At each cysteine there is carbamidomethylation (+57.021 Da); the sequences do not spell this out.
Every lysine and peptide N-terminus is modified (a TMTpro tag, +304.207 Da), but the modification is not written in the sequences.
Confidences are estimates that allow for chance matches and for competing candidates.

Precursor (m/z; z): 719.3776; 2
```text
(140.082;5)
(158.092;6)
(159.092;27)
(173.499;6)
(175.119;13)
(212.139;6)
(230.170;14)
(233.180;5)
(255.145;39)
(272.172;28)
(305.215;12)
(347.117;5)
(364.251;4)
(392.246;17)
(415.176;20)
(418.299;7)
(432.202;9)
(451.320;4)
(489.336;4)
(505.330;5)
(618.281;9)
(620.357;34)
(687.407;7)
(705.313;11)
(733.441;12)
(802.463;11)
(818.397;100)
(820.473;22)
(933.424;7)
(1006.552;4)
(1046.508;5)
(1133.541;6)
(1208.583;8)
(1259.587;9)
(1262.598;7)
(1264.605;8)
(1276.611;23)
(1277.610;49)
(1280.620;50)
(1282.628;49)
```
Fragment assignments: y1-NH3 (158.092), immonium W (159.092), y1 (175.119), y2-NH3 (255.145), y2 (272.172), whole tag (305.215), internal-WC (347.117), a1 (364.251), b1 (392.246), y3-NH3 (415.176), y3 (432.202), b2 (505.330), y4 (618.281), b3 (620.357), y5 (705.313), b4 (733.441), b5-H2O (802.463), y6 (818.397), b5 (820.473), y7 (933.424), b6 (1006.552), y8 (1046.508)
First choice: SLDLSWCPR, 99%
Modified residues: only the fixed ones
Molecular formula: C57[13C]7H101N15[15N]2O18S
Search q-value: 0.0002
Source protein: F-box/LRR-repeat protein 16 (Fbxl16, Q5MJ12)
Protein positions: 350-358
Protein's organism: Rattus norvegicus

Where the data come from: Sample source (organism): Rattus norvegicus. Experimental condition: material: whole brain. Proteins were cut into peptides with trypsin. Fragment spectra were generated by HCD and measured on Orbitrap Fusion.